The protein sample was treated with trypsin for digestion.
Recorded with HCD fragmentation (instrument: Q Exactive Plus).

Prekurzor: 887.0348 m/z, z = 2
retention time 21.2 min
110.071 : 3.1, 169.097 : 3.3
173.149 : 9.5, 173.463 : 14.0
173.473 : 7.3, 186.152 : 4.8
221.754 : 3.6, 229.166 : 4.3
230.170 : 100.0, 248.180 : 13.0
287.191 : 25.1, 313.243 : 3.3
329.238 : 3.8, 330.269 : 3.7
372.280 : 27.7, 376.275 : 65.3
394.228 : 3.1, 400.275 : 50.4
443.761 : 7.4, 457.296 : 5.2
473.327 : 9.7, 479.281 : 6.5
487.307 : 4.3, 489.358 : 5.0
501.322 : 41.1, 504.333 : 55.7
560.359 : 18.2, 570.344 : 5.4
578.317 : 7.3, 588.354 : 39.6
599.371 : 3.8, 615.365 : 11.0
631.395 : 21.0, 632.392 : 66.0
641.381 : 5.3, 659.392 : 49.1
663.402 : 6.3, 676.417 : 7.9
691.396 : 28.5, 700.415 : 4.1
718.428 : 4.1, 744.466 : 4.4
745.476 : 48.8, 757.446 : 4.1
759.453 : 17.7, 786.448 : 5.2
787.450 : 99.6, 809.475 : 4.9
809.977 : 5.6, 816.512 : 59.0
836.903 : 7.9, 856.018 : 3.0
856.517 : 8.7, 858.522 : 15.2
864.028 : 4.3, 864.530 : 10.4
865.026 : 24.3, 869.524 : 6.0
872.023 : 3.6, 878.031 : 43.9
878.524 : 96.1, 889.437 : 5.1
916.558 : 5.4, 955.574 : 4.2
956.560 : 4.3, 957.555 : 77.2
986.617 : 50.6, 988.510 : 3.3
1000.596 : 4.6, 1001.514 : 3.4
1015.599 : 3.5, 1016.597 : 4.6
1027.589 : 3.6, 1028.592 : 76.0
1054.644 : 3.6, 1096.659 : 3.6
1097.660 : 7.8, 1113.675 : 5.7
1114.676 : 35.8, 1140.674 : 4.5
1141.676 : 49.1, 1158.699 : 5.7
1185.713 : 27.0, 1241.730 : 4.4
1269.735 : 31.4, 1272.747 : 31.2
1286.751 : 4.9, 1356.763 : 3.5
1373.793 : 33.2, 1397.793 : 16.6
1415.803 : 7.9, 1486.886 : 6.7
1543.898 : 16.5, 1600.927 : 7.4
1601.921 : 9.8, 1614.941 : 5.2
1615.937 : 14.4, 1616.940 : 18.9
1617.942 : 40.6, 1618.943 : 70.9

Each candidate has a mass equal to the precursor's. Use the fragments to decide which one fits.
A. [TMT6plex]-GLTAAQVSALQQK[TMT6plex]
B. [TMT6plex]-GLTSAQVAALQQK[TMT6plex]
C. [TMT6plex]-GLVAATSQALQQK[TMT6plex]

Option B. Matching b and y ions: 16 for A, 22 for B and 14 for C.

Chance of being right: 99%
Peak annotations:
mz,ion
230.170,cleaved tag
287.191,b1
372.280,a2
376.275,y1
400.275,b2
473.327,a3
487.307,y2-NH3
501.322,b3
504.333,y2
570.344,b4-H2O
588.354,b4
615.365,y3-NH3
631.395,a5
632.392,y3
641.381,b5-H2O
659.392,b5
745.476,y4
759.453,a6
787.450,b6
816.512,y5
878.031,parent-H2O^2
878.524,parent-NH3^2
957.555,b8
986.617,y7
1000.596,a9
1028.592,b9
1097.660,y8-NH3
1113.675,a10
1114.676,y8
1141.676,b10
1185.713,y9
1269.735,b11
1272.747,y10
1356.763,y11-NH3
1373.793,y11
1397.793,b12
1486.886,y12
Looks chimeric with: [TMT6plex]-VAGAATGVVVASPSK[TMT6plex] [z=2] - b3 457.296, y3 560.359, b5 599.371, b6 700.415, y5 718.428, b9 955.574, b10 1054.644